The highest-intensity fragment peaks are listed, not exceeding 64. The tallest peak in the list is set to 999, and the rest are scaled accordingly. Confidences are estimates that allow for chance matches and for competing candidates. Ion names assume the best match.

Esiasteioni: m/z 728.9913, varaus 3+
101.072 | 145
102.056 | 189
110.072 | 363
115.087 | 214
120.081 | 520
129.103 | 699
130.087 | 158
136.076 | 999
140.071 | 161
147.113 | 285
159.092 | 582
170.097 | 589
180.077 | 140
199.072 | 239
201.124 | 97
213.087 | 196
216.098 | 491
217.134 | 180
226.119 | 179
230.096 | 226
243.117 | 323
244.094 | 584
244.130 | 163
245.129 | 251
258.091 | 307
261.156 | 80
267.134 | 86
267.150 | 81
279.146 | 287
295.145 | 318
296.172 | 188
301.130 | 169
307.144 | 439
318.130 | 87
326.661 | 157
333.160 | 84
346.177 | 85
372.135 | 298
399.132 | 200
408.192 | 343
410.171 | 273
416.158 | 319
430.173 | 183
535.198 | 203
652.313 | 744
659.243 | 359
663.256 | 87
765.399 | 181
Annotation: 147.113 = y1, 307.144 = y2, 408.192 = y3, 652.313 = y5, 326.661 = y5 2+, 765.399 = y6, 244.094 = b2, 430.173 = b3, 659.243 = b5, 129.103 = y1-H2O, 130.087 = y1-NH3, 216.098 = a2, 217.134 = PF-CO internal, 230.096 = PC[Carbamidomethyl]-CO internal, 245.129 = PF internal, 258.091 = PC[Carbamidomethyl] internal, 301.130 = WN internal, 346.177 = PFT internal, 372.135 = PC[Carbamidomethyl]N internal, 416.158 = WND internal, 535.198 = PC[Carbamidomethyl]NY internal, 663.256 = PC[Carbamidomethyl]NYQ internal, 101.072 = imm. Q, 102.056 = imm. E, 120.081 = imm. F, 136.076 = imm. Y, 159.092 = imm. W
Leading candidate: [Carbamidomethyl]-GEWNDVPC[Carbamidomethyl]NYQLPFTC[Carbamidomethyl]K [0.70] / none of these [0.30]
Observed mass: 2183.952 Da

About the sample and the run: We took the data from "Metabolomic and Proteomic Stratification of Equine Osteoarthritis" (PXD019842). Organism: Equus caballus. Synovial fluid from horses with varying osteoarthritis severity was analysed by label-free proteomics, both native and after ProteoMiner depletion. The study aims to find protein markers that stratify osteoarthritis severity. Conditions of this sample: material: synovial fluid; extract: ProteoMiner depleted. Cleavage enzyme: trypsin. Recorded on Q Exactive.